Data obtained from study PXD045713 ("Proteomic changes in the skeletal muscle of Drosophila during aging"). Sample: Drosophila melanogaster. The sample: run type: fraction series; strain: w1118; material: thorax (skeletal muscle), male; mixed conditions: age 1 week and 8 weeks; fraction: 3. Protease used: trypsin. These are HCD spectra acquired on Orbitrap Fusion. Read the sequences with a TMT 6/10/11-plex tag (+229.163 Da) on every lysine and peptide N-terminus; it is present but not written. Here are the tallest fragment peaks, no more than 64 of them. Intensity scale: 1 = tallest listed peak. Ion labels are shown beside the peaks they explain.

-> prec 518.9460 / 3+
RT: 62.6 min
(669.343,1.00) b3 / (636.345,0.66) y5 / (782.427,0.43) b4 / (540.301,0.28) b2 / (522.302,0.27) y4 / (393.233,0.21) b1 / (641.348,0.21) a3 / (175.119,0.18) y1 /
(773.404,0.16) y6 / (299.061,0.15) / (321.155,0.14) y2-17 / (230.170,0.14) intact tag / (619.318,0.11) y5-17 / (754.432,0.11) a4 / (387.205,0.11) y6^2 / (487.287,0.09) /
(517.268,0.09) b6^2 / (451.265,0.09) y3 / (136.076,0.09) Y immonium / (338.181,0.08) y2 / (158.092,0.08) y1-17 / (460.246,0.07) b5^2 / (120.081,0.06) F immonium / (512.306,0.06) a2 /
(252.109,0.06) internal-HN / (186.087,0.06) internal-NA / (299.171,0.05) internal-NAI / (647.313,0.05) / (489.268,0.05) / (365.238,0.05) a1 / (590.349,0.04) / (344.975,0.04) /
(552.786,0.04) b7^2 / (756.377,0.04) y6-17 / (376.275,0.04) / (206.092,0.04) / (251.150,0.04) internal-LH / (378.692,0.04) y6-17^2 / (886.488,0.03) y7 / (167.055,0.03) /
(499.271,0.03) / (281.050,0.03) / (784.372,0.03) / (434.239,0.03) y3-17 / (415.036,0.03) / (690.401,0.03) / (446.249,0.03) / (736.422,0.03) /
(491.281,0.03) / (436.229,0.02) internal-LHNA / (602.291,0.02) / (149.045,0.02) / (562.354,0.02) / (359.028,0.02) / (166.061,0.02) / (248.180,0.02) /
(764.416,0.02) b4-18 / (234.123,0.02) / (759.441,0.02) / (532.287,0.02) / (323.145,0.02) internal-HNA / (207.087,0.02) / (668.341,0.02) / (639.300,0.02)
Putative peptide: YFELHNAIYR
Confidence: almost certain
Calculated mass: 1553.8194 Da; Taxon: Drosophila melanogaster; Order not shown by the fragments: none